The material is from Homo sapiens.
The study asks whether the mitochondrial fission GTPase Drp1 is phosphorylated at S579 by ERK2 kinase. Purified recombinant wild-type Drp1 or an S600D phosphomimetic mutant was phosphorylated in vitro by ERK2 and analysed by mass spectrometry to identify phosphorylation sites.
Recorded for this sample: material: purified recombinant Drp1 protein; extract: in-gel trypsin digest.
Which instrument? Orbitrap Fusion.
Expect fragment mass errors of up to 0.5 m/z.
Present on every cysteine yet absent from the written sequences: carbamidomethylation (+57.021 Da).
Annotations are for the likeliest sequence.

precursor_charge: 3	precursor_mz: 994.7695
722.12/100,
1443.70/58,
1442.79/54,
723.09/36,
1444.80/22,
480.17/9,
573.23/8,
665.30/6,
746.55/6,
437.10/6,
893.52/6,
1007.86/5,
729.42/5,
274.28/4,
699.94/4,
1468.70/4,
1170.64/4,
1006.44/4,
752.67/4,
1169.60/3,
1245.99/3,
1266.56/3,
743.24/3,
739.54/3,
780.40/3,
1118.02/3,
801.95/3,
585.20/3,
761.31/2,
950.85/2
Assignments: no assignments
Interpretation: unknown